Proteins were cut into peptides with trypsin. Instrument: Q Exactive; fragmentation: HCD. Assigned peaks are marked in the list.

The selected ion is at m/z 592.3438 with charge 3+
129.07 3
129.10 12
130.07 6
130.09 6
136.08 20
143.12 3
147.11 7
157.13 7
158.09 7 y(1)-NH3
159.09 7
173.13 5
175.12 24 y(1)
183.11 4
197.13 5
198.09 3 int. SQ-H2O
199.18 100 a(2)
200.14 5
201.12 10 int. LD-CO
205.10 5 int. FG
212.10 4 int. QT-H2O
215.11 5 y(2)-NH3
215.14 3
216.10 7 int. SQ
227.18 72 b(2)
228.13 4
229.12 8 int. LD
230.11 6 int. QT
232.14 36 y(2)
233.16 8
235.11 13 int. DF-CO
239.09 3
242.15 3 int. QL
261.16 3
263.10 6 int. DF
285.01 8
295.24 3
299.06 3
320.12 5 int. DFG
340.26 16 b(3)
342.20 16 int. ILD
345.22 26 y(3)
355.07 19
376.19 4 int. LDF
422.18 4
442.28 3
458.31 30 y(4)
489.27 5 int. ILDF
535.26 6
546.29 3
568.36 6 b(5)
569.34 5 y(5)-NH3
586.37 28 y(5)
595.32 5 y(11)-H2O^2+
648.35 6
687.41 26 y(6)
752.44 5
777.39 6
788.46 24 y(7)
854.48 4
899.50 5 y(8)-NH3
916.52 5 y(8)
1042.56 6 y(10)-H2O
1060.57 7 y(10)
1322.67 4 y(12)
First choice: IIILDFGSQTTQLIGR, probability 99%
Molecular formula: C80H135N21O24; Theoretical neutral mass: 1773.9989 Da; Mass error: +6.0 ppm; Share of listed intensity explained: 74%; Bond coverage: 13 of 15; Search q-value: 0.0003; Residues the ladder does not order: G7-S8